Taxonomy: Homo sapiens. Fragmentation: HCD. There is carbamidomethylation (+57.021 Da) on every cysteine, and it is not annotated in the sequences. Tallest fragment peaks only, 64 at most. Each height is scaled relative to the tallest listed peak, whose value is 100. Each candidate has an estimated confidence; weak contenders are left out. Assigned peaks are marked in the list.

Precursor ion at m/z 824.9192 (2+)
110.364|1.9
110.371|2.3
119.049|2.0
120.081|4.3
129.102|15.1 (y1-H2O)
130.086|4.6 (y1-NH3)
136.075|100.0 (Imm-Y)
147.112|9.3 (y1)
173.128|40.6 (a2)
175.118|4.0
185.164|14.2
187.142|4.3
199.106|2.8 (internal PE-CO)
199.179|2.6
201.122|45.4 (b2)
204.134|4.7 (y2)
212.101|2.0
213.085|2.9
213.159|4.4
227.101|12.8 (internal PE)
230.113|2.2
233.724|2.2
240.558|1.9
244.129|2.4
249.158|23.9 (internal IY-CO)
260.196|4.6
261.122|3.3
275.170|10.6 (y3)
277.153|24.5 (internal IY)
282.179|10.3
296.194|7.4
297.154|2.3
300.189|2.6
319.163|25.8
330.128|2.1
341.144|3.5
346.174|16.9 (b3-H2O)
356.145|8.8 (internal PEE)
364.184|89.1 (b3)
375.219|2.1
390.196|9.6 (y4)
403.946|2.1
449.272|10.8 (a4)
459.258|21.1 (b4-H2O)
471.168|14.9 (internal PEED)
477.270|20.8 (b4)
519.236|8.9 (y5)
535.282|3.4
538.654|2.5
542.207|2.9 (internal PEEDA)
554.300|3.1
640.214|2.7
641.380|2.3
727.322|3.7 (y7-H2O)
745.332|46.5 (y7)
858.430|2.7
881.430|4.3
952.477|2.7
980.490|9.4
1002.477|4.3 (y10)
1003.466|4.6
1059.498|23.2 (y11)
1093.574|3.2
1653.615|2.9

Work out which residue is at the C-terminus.
Lysine [K].

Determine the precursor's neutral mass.
The m/z less the proton mass (1.00728), all multiplied by 2, is 1647.824 Da.

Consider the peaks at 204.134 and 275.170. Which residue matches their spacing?
The separation is 71.036, consistent with alanine (A) at residue mass 71.037.

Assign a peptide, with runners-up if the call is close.
SIYLIGGSIPEEDAGK (99%)

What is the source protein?
Omega-amidase NIT2 (NIT2, Q9NQR4), residues 77 to 92.